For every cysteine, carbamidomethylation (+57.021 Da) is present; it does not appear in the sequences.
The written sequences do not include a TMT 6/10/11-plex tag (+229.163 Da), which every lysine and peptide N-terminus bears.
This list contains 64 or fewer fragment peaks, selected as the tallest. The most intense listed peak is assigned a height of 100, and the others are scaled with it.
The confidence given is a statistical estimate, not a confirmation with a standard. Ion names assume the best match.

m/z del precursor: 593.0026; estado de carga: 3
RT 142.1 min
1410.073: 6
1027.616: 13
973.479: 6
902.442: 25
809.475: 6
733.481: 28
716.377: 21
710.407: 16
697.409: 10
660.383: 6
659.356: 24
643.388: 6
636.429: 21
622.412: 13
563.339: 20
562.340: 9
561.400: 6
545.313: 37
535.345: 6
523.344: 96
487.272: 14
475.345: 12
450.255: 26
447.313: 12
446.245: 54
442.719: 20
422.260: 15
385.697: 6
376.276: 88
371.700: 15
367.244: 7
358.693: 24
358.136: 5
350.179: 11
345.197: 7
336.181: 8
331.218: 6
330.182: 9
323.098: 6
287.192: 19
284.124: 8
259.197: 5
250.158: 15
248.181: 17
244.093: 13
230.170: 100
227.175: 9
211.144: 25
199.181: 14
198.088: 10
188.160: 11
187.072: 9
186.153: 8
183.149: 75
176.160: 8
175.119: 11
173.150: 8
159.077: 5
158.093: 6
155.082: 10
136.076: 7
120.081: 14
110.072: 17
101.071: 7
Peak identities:
* 376.276 = y1
* 523.344 = y2
* 636.429 = y3
* 733.481 = y4
* 367.244 = y4²⁺
* 331.218 = b1
* 446.245 = b2
* 545.313 = b3
* 659.356 = b4
* 716.377 = b5
* 902.442 = b7
* 973.479 = b8
* 244.093 = int(GAD)
* 358.136 = int(NGAD)
* 120.081 = immonium F
* 230.170 = intact tag
Match: TDVNGADAAPLFK
Est. probability: 0.99
Close rivals: none in contention
Mods: only the fixed ones
Chemical formula: C74[13C]8H131N17[15N]2O24
Calculated monoisotopic mass: 1775.9823 Da
Error: +2.0 ppm
Cleavages seen: 11 of 12
Observed mass: 1775.986 Da
Residues the ladder does not order: A6-D7

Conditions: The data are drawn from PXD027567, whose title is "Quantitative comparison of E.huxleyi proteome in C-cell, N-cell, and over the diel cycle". Material from Emiliania huxleyi was analysed. Peptides were generated by digestion with trypsin. Setup: Q Exactive HF, HCD.